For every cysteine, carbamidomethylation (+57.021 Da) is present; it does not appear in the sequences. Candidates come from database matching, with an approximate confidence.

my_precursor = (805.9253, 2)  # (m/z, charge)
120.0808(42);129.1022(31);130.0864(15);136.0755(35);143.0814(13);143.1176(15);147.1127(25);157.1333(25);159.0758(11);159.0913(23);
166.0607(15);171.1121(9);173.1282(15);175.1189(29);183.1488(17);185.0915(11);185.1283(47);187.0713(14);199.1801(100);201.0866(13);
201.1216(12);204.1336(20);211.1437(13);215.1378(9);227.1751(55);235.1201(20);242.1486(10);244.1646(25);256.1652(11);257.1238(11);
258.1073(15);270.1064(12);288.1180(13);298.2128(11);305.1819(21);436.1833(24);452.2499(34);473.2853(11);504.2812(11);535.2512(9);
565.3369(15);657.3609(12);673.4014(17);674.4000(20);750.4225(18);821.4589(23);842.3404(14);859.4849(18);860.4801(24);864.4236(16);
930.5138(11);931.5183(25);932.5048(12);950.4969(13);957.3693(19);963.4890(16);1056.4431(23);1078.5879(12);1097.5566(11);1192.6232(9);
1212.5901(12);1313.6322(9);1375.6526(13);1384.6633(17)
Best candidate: IIATDFEAGQIFTGK
Chance of being right: 0.99
Elemental formula: C74H115N17O23
Calculated mass: 1609.8352 Da
Backbone bonds with an ion: 12 of 14
Order taken from the database: G9-Q10
Peaks accounted for: imm(F) 120.0808, y1-H2O 129.1022, y1-NH3 130.0864, y1 147.1127, a2 199.1801, y2 204.1336, b2 227.1751, AGQ internal 257.1238, EAG internal 258.1073, ATD-H2O internal 270.1064, ATD internal 288.1180, b3 298.2128, y3 305.1819, y4 452.2499, y5 565.3369, y7 750.4225, y8 821.4589, y9 950.4969, y10 1097.5566, y11 1212.5901, y12 1313.6322, y13 1384.6633

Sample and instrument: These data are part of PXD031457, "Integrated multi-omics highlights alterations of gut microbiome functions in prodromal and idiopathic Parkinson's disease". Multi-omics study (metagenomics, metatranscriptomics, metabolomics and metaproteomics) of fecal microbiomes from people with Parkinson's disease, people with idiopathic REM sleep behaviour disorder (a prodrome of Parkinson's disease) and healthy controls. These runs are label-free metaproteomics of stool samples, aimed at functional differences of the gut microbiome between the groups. Recorded for this sample: organism: human gut metagenome; material: feces. The proteins were cleaved with trypsin. Instrument | Q Exactive HF.